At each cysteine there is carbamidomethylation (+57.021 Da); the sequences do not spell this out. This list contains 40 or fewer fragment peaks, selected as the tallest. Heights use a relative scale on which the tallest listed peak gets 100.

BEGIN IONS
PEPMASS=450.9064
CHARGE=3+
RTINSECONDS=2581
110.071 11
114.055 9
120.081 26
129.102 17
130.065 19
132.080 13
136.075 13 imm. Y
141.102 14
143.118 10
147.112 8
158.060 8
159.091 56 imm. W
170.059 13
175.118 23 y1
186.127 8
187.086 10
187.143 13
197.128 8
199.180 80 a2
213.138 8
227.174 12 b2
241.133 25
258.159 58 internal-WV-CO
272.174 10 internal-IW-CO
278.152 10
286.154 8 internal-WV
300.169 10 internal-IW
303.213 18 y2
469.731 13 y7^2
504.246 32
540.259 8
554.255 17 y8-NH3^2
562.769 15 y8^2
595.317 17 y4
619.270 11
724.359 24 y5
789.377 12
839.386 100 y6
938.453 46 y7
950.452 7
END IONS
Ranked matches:
* IIWVDEYEKR (high)
Mods: none; Intensity explained: 64%; Cleavages seen: 7 of 9; From protein: RNA helicase (LOC116291799, A0A6P8HGB7); Position in protein: 423-432; Observed mass: 1349.697 Da; Order not shown by the fragments: Y7-E8

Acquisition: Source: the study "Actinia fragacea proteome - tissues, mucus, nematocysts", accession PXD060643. Source species: Actinia fragacea. Conditions of this sample: material: nematocysts; extract: SDT buffer protein extract, trypsin digest. Protein digestion was performed with trypsin. Spectra from Q Exactive HF.